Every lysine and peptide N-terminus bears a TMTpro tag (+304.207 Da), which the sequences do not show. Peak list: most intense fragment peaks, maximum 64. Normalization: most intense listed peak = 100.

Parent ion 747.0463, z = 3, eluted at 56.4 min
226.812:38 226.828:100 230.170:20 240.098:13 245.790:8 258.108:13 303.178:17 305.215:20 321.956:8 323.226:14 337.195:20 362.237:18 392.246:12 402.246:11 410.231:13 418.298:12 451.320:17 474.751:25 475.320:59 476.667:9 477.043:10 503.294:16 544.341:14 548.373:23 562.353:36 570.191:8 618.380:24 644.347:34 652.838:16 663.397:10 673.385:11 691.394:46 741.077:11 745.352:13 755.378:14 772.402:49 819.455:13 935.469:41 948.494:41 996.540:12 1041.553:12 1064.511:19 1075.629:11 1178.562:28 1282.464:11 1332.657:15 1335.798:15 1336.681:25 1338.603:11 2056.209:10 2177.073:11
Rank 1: GISEQELNEYQQNVQR, probability 99%
PTMs: only the fixed ones
Theoretical neutral mass: 2238.1201 Da
Mass error: -1.4 ppm
Matched intensity: 48%
Cleavages seen: 13 of 15
Order not shown by the fragments: Q12-N13, Q15-R16
Explained peaks:
* 303.178 = y2
* 402.246 = y3
* 644.347 = y5
* 772.402 = y6
* 935.469 = y7
* 1064.511 = y8
* 1178.562 = y9
* 362.237 = b1
* 475.320 = b2
* 562.353 = b3
* 691.394 = b4
* 819.455 = b5
* 948.494 = b6
* 755.378 = y6-NH3
* 544.341 = b3-H2O
* 673.385 = b4-H2O
* 663.397 = a4
* 240.098 = internal EQ-H2O
* 258.108 = internal EQ
* 305.215 = intact tag

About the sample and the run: The protease here was trypsin. The mass spectrometer was Orbitrap Fusion Lumos.